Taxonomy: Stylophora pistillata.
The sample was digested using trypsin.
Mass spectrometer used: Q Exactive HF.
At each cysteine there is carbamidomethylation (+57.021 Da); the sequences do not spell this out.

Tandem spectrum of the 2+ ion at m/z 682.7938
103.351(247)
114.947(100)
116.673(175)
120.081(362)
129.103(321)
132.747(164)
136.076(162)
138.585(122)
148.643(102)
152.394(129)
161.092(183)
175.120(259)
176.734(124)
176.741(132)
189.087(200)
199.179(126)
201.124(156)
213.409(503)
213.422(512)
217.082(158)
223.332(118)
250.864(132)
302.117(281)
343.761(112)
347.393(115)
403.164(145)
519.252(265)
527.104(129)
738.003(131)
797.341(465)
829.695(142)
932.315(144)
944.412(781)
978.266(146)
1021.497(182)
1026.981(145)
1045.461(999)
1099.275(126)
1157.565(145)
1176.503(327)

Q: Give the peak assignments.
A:
  175.120 y(1) +R
  519.252 y(4) +SQE
  797.341 y(6) +DY
  944.412 y(7) +F
  1045.461 y(8) +T
  1176.503 y(9) +M
  189.087 b(2) +TS
  302.117 b(3)-H2O
  403.164 b(4)-H2O
  161.092 a(2)
  120.081 immonium F
  136.076 immonium Y

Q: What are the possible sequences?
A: TSMTFDYSQER (prob. 99%)